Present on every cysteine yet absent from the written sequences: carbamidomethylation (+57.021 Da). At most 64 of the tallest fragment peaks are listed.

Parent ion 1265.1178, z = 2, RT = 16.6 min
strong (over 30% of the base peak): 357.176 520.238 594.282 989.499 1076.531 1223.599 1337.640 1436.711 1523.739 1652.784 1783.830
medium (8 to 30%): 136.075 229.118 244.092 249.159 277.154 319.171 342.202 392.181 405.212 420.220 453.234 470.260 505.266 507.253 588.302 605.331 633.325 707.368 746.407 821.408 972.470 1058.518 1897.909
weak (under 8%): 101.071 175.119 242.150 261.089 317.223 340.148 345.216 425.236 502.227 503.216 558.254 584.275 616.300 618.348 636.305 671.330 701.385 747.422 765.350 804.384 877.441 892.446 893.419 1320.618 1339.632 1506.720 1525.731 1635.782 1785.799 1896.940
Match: YLQDLLMESVNFSPANLSSTGSR
Reliability: 0.99
Other possibilities: none close
Mods: none; Formula: C109H173N29O38S; Monoisotopic mass: 2528.2217 Da; Error: -0.3 ppm; Explained intensity: 84%; Measured neutral mass: 2528.221 Da; Order taken from the database: Y1-L2, G21-S22
Identified fragments: imm(Q) at 101.071, imm(Y) at 136.075, y1 at 175.119, DL internal at 229.118, LQ internal at 242.150, QD internal at 244.092, a2 at 249.159, ME internal at 261.089, b2 at 277.154, y3 at 319.171, DLL internal at 342.202, LQD internal at 357.176, b3 at 405.212, y4 at 420.220, LQDL internal at 470.260, b4-H2O at 502.227, b4-NH3 at 503.216, y5 at 507.253, b4 at 520.238, y6 at 594.282, a5 at 605.331, b5-NH3 at 616.300, b5 at 633.325, y7 at 707.368, b6 at 746.407, y8-NH3 at 804.384, y8 at 821.408, b7 at 877.441, y9 at 892.446, y10-NH3 at 972.470, y10 at 989.499, y11-H2O at 1058.518, y11 at 1076.531, y12 at 1223.599, y13-NH3 at 1320.618, y13 at 1337.640, y14 at 1436.711, y15-NH3 at 1506.720, y15 at 1523.739, y16 at 1652.784, y17 at 1783.830

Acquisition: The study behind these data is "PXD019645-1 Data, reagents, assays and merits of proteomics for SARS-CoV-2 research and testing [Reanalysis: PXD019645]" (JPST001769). Digestion: trypsin. Source instrument: Orbitrap Fusion Lumos.